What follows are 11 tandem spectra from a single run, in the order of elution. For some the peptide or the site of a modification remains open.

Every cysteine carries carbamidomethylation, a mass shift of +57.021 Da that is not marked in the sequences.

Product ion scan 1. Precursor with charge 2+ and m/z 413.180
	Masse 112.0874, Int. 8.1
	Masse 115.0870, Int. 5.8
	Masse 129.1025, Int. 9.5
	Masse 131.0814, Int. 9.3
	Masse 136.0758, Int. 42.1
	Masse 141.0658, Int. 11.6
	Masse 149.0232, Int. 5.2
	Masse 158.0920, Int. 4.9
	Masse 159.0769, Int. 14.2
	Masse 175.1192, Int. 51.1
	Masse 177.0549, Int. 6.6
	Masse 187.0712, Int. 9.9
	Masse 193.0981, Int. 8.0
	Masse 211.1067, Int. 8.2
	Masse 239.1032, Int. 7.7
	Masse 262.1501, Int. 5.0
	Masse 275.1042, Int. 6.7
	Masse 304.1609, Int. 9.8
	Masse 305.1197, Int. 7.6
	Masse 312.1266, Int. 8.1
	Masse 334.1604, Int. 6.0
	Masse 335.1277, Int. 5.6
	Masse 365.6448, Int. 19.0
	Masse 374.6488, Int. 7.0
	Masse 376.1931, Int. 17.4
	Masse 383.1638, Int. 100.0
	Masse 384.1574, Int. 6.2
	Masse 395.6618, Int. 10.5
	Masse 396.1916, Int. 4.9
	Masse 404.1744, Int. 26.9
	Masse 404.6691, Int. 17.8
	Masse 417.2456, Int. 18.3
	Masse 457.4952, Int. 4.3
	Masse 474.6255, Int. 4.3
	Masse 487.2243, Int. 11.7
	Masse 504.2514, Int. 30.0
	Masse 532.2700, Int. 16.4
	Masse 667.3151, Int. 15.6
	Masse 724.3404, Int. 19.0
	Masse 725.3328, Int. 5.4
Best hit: no confident match
Measured neutral mass: 824.345 Da

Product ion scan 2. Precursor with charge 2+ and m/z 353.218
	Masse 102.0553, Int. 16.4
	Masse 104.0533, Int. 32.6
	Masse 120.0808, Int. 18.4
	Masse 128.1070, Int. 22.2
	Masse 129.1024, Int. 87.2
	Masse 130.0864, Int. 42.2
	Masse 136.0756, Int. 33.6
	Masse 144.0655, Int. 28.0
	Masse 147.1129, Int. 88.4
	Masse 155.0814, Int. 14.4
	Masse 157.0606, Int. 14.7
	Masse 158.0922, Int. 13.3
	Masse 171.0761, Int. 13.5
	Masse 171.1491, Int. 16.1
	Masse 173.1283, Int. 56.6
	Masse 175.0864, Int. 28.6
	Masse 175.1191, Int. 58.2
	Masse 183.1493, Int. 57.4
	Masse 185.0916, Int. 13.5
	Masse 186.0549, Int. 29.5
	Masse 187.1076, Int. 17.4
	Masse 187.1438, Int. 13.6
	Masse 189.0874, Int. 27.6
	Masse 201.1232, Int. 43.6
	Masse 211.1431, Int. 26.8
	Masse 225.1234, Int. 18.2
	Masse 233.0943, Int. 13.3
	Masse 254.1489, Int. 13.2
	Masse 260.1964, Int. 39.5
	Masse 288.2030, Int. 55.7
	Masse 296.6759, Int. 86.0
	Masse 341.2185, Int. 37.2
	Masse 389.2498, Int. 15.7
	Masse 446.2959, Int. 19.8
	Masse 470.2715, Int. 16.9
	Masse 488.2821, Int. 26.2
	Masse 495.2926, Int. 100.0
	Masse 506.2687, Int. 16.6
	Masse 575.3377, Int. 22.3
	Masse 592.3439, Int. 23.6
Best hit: LPPGPPK (confidence 50%)
Measured neutral mass: 704.421 Da
Interpreted peaks:
ion	m/z
y1-H2O+	129.10
y1-NH3+	130.09
y1+	147.11
a2+	183.15
b2+	211.14
y6++	296.68
y3+	341.22
y5+	495.29
y6+	592.34

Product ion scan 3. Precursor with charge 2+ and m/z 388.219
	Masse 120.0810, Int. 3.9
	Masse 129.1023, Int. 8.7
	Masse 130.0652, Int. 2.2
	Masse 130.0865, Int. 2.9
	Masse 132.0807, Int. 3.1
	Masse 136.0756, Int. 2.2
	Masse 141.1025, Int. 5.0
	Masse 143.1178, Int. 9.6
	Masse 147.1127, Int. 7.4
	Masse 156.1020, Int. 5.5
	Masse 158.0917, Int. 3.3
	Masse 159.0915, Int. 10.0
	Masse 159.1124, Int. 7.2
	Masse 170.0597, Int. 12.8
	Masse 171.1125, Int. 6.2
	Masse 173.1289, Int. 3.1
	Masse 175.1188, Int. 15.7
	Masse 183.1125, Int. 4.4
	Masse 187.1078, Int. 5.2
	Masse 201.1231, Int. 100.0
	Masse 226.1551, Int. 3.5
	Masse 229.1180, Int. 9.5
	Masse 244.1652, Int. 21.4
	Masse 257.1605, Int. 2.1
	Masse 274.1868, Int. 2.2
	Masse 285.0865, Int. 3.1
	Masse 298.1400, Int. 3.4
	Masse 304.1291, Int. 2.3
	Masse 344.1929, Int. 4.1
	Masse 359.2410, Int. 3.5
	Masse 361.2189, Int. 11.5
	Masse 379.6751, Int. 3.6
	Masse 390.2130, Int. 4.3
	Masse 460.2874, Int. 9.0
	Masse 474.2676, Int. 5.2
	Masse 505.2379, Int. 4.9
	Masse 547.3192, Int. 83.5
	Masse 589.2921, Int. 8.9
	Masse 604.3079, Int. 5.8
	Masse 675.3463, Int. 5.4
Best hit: DISVSVR (confidence 85%)
Calculated mass: 774.4236 Da | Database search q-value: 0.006 | Measured neutral mass: 774.423 Da
Interpreted peaks:
ion	m/z
y1-NH3+	158.09
int(SV-CO)	159.11
y1+	175.12
int(SV)	187.11
a2+	201.12
b2+	229.12
y2-NH3+	257.16
y2+	274.19
b3-H2O+	298.14
y3-NH3+	344.19
y3+	361.22
y4+	460.29
y5+	547.32

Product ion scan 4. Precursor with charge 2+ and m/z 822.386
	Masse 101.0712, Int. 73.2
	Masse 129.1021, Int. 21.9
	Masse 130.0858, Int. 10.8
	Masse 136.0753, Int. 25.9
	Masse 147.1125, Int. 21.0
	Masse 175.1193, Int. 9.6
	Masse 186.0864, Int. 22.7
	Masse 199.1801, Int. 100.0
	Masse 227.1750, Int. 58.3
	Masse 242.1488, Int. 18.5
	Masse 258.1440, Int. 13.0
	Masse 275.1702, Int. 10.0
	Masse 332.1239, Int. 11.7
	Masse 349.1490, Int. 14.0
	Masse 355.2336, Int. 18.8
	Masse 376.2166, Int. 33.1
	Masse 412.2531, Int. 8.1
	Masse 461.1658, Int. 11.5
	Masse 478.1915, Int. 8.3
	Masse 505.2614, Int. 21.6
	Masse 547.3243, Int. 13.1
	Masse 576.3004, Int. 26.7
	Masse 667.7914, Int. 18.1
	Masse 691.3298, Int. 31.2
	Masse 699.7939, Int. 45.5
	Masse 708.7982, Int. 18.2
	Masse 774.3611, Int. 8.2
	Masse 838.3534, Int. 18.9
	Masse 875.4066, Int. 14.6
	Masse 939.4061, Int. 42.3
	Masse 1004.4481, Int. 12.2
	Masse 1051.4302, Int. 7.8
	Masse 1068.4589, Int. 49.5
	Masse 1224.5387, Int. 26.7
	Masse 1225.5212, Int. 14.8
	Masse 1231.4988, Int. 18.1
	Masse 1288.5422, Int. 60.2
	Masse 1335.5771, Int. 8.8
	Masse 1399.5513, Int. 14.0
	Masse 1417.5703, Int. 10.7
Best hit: no reliable match
Measured neutral mass: 1642.757 Da

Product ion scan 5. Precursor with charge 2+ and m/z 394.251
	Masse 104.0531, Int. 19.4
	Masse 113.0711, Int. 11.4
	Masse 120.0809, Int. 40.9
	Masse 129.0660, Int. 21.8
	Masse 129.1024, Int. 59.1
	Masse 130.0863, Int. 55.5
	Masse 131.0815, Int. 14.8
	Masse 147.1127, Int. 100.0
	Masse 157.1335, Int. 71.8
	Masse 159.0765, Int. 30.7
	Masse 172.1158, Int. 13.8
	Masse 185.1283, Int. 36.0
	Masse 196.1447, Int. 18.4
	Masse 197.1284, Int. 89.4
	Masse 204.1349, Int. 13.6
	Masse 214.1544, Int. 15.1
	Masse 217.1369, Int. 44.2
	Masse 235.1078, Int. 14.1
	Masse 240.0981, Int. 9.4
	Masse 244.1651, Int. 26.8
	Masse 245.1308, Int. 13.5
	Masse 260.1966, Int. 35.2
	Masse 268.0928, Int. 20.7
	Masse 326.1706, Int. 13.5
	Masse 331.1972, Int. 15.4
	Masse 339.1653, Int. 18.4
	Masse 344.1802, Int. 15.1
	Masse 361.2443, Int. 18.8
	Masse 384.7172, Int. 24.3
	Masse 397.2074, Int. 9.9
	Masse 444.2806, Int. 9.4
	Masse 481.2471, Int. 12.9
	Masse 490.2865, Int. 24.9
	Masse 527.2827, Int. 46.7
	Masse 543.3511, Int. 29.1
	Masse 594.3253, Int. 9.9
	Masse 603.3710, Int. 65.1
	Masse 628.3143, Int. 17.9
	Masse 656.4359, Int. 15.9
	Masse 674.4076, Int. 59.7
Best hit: ALITEIK (confidence 40%); or LAELTLK (confidence 35%)
More than one sequence is compatible with the scan.
Measured neutral mass: 786.487 Da
Interpreted peaks for the leading candidate:
ion	m/z
y1-H2O+	129.10
y1-NH3+	130.09
y1+	147.11
a2+	157.13
b2+	185.13
y2+	260.20
int(ITE-H2O)	326.17
int(ITE)	344.18
y4+	490.29
y5+	603.37

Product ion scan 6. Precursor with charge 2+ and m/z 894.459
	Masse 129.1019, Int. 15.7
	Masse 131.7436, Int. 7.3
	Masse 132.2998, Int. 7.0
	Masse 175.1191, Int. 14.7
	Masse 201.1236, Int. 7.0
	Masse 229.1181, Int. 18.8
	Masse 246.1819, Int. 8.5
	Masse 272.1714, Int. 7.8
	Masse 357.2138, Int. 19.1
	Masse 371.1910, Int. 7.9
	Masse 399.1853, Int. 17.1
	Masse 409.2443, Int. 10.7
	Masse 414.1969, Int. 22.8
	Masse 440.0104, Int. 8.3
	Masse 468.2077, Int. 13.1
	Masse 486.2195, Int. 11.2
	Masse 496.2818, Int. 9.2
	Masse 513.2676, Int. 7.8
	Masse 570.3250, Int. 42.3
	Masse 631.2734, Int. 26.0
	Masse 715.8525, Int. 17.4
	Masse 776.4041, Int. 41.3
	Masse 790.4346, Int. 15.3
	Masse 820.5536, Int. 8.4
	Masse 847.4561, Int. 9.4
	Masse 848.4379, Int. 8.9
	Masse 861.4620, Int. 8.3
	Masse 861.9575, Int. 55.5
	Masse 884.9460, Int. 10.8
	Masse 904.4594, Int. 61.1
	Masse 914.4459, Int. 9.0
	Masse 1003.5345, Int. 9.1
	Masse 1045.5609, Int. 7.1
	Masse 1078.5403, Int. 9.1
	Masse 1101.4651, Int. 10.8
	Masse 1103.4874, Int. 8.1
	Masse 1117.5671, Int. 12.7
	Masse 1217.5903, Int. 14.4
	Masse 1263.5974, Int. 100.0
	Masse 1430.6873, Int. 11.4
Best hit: no confident match
Measured neutral mass: 1786.903 Da

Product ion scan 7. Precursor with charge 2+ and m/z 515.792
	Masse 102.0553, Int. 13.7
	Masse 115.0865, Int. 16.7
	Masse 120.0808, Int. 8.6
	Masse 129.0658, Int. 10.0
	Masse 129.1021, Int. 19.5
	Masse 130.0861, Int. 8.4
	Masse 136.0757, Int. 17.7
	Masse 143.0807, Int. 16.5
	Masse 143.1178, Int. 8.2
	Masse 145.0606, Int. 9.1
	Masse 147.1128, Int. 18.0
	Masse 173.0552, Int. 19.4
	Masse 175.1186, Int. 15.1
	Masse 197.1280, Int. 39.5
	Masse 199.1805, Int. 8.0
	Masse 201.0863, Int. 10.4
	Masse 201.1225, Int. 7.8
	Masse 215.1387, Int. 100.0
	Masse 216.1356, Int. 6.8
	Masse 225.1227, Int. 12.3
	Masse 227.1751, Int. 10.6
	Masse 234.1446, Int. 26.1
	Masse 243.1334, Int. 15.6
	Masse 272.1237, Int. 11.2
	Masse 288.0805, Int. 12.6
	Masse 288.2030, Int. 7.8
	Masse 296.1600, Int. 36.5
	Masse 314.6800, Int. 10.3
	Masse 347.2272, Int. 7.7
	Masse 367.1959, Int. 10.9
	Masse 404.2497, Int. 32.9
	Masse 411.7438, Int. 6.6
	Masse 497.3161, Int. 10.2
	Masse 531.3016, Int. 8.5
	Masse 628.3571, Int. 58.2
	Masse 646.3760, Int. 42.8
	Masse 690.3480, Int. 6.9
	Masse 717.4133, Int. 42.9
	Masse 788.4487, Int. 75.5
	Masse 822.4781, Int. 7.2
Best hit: EIAAEIGLSK (confidence 99%)
Calculated mass: 1029.5706 Da | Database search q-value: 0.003 | Measured neutral mass: 1029.569 Da
Interpreted peaks:
ion	m/z
a1+	102.06
int(AA-CO)	115.09
y1-H2O+	129.10
y1-NH3+	130.09
int(AA)	143.08
y1+	147.11
int(AE)	201.09
int(LS)	201.12
a2+	215.14
y2-H2O+	216.14
b2-H2O+	225.12
y2+	234.14
b2+	243.13
int(AAE)	272.12
b3-H2O+	296.16
y3+	347.23
b4-H2O+	367.20
y4+	404.25
y6+	646.38
y7+	717.41
y8+	788.45

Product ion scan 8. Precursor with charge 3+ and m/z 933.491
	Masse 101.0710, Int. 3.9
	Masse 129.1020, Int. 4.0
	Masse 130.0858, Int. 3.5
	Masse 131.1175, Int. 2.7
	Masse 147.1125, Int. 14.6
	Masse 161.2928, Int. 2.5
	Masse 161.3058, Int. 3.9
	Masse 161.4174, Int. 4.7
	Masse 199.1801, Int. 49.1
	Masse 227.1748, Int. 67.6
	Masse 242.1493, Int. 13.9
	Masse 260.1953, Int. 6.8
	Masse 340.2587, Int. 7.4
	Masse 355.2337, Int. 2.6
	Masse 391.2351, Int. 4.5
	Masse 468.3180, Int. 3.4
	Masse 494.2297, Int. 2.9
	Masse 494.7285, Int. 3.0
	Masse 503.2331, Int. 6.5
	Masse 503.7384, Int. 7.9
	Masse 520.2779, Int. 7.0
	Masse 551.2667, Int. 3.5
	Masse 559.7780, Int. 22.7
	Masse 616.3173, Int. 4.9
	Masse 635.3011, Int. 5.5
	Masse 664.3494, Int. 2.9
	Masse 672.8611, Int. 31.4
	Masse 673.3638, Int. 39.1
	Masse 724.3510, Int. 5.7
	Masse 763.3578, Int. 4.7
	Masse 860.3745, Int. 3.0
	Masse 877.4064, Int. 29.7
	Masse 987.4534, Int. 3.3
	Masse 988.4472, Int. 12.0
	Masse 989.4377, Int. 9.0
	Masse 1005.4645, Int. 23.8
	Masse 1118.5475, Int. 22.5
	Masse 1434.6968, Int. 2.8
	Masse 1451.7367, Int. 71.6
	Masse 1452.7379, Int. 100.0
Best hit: no reliable match
Measured neutral mass: 2797.451 Da

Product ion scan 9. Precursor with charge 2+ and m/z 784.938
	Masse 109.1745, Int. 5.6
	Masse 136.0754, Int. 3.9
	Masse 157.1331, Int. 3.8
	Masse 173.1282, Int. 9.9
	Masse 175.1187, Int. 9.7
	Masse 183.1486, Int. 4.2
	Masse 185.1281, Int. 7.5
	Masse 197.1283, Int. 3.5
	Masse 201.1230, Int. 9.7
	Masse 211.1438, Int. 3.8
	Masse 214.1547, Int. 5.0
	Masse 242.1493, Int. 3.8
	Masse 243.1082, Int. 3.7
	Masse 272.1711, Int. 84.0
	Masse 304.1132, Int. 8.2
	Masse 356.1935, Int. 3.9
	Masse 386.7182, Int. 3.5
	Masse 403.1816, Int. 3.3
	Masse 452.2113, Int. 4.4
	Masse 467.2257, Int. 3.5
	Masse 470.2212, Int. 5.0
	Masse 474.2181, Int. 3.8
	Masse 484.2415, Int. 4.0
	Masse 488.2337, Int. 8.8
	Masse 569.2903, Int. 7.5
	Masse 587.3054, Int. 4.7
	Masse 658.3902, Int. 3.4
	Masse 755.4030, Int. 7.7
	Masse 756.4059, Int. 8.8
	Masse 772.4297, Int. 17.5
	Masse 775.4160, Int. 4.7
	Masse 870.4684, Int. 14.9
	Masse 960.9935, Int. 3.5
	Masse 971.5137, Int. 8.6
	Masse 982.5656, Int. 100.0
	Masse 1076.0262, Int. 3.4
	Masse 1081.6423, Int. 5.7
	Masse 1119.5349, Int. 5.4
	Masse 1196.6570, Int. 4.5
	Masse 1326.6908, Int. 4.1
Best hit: LATSDVPLPSAASAIR (confidence 90%)
Calculated mass: 1567.8570 Da | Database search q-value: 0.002 | Measured neutral mass: 1567.861 Da
Interpreted peaks:
ion	m/z
a2+	157.13
y1+	175.12
int(PL-CO)	183.15
b2+	185.13
int(VP)	197.13
int(PL)	211.14
int(TSD)	304.11
y8++	386.72
int(TSDV)	403.18
b5-H2O+	470.22
b5+	488.23
b6-H2O+	569.29
b6+	587.31
y8-NH3+	755.40
y8+	772.43
y10+	982.57
y11+	1081.64
y12+	1196.66

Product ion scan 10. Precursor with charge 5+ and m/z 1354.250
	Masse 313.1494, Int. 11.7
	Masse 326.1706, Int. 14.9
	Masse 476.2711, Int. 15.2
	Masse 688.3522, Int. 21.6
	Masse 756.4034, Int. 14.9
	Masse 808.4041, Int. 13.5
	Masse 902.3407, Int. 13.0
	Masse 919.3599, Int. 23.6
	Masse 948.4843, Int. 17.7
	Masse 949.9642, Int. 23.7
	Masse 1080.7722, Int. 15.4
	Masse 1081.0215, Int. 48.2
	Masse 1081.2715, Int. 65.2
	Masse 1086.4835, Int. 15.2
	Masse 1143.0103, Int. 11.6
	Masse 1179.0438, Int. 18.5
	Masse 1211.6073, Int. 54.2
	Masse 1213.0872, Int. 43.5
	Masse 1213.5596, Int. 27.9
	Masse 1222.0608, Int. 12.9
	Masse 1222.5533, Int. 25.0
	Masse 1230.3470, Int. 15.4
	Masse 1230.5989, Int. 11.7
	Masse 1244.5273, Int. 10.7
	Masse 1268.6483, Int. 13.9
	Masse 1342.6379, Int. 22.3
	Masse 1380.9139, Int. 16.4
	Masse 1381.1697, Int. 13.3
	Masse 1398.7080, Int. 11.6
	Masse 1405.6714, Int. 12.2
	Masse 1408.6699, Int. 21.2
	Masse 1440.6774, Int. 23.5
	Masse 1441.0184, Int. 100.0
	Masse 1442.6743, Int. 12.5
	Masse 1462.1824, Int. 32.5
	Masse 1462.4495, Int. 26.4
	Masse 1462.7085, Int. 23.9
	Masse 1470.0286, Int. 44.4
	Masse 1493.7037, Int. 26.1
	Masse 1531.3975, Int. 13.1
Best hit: no confident match
Measured neutral mass: 6766.214 Da

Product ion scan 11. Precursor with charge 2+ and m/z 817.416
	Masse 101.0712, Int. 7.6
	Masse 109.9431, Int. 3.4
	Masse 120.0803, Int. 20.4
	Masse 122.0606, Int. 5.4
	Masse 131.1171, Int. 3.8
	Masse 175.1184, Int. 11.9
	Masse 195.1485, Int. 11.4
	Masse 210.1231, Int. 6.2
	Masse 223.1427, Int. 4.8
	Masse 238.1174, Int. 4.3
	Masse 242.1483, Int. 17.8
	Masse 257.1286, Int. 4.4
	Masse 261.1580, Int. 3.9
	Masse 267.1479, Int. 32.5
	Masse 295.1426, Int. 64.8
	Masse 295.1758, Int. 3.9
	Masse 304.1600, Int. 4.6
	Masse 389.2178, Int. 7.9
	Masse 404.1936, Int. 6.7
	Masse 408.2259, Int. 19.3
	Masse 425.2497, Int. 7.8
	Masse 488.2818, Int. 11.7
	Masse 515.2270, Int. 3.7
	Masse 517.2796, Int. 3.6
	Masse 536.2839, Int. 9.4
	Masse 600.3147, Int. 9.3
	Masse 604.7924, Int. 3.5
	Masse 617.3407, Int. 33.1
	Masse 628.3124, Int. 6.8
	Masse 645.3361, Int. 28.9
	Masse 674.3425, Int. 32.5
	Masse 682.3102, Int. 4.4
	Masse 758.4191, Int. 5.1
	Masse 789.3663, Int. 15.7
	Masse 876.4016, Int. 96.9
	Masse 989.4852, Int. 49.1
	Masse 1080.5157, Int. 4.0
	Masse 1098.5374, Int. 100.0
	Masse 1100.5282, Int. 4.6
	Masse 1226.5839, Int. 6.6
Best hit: not identified
Measured neutral mass: 1632.817 Da

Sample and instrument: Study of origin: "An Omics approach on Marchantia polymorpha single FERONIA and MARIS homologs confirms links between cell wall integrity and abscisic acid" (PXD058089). The sample under study is from Marchantia polymorpha. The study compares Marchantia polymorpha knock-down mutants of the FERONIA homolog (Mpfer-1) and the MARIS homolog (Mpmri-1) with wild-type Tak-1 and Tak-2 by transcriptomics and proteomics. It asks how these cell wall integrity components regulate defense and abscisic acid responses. Sample details: run type: fraction series; material: thallus with rhizoids; pooled conditions: Tak-1, Tak-2, Mpfer-1, Mpmri-1; extract: strong cation exchange fractionation; fraction: SCX fraction 5. Protein cleavage by trypsin. Run on Q Exactive Plus, fragmented with HCD.